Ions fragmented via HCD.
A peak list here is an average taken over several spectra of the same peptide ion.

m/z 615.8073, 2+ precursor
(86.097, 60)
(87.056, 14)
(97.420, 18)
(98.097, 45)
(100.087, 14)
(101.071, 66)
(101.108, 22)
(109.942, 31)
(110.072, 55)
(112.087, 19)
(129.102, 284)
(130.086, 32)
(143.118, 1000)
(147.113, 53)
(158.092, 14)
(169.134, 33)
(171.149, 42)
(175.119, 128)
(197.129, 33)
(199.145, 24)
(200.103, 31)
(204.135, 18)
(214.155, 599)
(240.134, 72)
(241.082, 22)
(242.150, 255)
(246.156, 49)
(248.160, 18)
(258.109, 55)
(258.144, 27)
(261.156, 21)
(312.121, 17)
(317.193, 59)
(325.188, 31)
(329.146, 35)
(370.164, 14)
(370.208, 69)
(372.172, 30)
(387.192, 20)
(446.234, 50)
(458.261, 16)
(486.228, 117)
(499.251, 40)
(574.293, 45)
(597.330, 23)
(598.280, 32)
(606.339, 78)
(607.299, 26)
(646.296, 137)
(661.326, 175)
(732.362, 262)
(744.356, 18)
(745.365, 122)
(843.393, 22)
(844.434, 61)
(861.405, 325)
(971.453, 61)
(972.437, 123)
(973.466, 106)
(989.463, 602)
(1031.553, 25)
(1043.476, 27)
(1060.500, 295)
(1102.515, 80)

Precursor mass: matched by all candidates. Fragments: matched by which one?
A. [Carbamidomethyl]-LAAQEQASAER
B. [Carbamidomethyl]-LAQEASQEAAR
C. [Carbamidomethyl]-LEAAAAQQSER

Choice B, [Carbamidomethyl]-LAQEASQEAAR.

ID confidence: high
Assignments: 175.119 (y1), 246.156 (y2), 317.193 (y3), 446.234 (y4), 574.293 (y5), 661.326 (y6), 732.362 (y7), 861.405 (y8), 989.463 (y9), 1060.500 (y10), 242.150 (b2), 370.208 (b3), 499.251 (b4), 158.092 (y1-NH3), 843.393 (y8-H2O), 971.453 (y9-H2O), 972.437 (y9-NH3), 486.228 (y9-H2O++), 1043.476 (y10-NH3), 143.118 (a1), 214.155 (a2), 607.299 (parent-NH3++), 200.103 (AQ internal), 258.109 (QE internal), 329.146 (AQE internal), 86.097 (Imm-L/I), 101.071 (Imm-Q), 112.087 (Imm-R-NH3)